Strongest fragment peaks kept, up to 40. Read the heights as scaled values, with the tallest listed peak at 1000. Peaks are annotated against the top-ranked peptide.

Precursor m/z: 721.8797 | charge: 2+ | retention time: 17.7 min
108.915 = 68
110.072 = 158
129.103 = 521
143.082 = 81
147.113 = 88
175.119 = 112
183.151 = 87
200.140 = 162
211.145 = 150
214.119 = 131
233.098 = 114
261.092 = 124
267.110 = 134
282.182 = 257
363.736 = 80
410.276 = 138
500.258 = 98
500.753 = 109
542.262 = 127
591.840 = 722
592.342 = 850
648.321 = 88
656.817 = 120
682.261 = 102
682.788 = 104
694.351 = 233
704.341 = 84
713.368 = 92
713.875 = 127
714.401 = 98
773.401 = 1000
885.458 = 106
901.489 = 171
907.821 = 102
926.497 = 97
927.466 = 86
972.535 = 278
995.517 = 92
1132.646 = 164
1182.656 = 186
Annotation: {"y7": 773.401, "y11(2+) 13C": 592.342, "y11(2+)": 591.840, "y9": 972.535, "int. PLA": 282.182, "y11": 1182.656, "y8": 901.489, "int. PLAK": 410.276, "b5": 542.262, "prec-17(2+) 13C": 713.875, "b2": 261.092, "a2": 233.098, "y1": 175.119, "prec-17(2+)": 713.368}
Top candidate: MEPLAKPAMEAVR
Confidence: 90%
Close rivals: -
Mods: none
Share of listed intensity explained: 56%
Species: Acididesulfobacillus acetoxydans
Measured neutral mass: 1441.745 Da
Residues whose order the peaks leave open: M1-E2, P3-L4, P7-V12

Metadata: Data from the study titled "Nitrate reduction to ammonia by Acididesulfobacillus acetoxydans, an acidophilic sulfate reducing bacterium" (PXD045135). Source organism: Acididesulfobacillus acetoxydans. Digestion enzyme: trypsin. Acquisition details: instrument Orbitrap Exploris 480, fragmentation HCD.